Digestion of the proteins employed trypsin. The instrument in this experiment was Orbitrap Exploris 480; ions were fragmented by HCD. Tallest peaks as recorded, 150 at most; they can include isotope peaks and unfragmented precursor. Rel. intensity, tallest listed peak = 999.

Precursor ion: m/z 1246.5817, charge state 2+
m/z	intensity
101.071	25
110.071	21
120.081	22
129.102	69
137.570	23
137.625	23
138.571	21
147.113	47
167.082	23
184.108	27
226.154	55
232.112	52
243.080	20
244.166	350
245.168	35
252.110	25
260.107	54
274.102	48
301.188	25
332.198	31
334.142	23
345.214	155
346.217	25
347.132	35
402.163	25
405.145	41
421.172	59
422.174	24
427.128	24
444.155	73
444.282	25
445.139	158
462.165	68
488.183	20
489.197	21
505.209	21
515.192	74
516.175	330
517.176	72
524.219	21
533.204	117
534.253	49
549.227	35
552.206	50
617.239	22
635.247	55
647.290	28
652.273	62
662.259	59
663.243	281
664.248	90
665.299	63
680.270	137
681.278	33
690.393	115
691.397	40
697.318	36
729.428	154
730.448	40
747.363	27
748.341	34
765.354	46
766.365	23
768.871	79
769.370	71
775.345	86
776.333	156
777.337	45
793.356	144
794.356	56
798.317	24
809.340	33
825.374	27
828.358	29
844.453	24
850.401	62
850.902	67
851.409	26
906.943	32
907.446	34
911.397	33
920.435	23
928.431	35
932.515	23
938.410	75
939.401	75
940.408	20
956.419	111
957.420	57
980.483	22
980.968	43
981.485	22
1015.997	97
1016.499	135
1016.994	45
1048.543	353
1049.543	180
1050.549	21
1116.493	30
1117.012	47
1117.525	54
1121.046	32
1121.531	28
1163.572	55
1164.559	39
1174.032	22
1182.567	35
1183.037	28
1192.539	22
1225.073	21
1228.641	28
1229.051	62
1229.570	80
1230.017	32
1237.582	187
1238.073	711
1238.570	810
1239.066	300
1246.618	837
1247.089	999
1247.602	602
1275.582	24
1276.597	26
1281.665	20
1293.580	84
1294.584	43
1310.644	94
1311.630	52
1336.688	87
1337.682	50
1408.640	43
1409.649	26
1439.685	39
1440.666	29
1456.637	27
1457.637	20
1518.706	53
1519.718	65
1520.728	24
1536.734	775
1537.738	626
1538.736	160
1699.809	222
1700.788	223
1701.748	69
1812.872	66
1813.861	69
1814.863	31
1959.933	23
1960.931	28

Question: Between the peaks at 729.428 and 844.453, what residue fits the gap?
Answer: Spacing 115.025 -> aspartate (D), residue mass 115.027.

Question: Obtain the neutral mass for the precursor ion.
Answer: It comes to 2491.149 Da, via (m/z − 1.00728) × 2.

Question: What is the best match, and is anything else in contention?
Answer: QMSDAFLYPEFDGFDREVTPK (0.99)

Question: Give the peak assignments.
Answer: 147.113 y_1+, 244.166 y_2+, 345.214 y_3+, 444.282 y_4+, 729.428 y_6+, 844.453 y_7+, 1048.543 y_9+, 1163.572 y_10+, 1310.644 y_11+, 1439.685 y_12+, 1536.734 y_13+, 768.871 y_13++, 1699.809 y_14+, 850.401 y_14++, 1812.872 y_15+, 906.943 y_15++, 1959.933 y_16+, 980.483 y_16++, 1015.997 y_17++, 260.107 b_2+, 462.165 b_4+, 533.204 b_5+, 680.270 b_6+, 793.356 b_7+, 956.419 b_8+, 129.102 y_1-H2O+, 226.154 y_2-H2O+, 1519.718 y_13-NH3+, 243.080 b_2-NH3+, 444.155 b_4-H2O+, 445.139 b_4-NH3+, 515.192 b_5-H2O+, 516.175 b_5-NH3+, 662.259 b_6-H2O+, 663.243 b_6-NH3+, 775.345 b_7-H2O+, 776.333 b_7-NH3+, 938.410 b_8-H2O+, 939.401 b_8-NH3+, 1116.493 b_19-NH3++, 101.071 a_1+, 232.112 a_2+, 505.209 a_5+, 652.273 a_6+, 1237.582 precursor-H2O++, 1238.073 precursor-NH3++, 274.102 int. SDA, 332.198 int. AFL, 334.142 int. DAF, 405.145 int. MSDA, 421.172 int. SDAF, 489.197 int. PEFD, 120.081 immonium F, 245.168 y_2+ isotope, 346.217 y_3+ isotope, 422.174 int. SDAF isotope, 517.176 b_5-NH3+ isotope, 664.248 b_6-NH3+ isotope, 681.278 b_6+ isotope, 769.370 y_13++ isotope, 777.337 b_7-NH3+ isotope, 794.356 b_7+ isotope, 850.902 y_14++ isotope, 851.409 y_14++ 2nd isotope, 907.446 y_15++ isotope, 940.408 b_8-NH3+ isotope, 957.420 b_8+ isotope, 1016.499 y_17++ isotope, 1016.994 y_17++ 2nd isotope, 1049.543 y_9+ isotope, 1050.549 y_9+ 2nd isotope, 1238.570 precursor-NH3++ isotope, 1239.066 precursor-NH3++ 2nd isotope, 1520.728 y_13-NH3+ isotope, 1537.738 y_13+ isotope, 1538.736 y_13+ 2nd isotope, 1813.861 y_15+ isotope, 1814.863 y_15+ 2nd isotope, 1960.931 y_16+ isotope